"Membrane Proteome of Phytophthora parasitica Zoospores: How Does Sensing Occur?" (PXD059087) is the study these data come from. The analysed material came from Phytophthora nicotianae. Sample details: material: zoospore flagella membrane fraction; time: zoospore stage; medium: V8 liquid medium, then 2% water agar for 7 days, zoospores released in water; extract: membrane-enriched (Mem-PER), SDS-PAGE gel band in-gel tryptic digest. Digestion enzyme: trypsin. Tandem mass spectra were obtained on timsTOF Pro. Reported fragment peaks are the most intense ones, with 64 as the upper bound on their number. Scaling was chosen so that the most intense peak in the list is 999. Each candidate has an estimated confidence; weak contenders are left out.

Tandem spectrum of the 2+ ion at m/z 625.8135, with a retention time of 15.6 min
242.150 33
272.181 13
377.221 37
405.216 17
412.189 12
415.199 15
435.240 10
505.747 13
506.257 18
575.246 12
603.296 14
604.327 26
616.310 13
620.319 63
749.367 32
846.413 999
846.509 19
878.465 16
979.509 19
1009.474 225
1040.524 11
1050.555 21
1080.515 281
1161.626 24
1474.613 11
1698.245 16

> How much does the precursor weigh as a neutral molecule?
1249.612 Da, which is the difference m/z − 1.00728 multiplied by 2.

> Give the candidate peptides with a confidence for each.
AVAYPENAYPR, very strong, 99%

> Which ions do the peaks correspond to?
[(242.150, "b3"), (377.221, "a4"), (405.216, "b4"), (415.199, "y7-NH3^2"), (435.240, "y3"), (575.246, "int(PENAY)"), (603.296, "y5-NH3"), (620.319, "y5"), (749.367, "y6"), (846.413, "y7"), (1009.474, "y8"), (1080.515, "y9")]

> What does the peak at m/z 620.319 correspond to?
m/z 620.319 is identified as y5, representing the last 5 residues (NAYPR), charge 1+.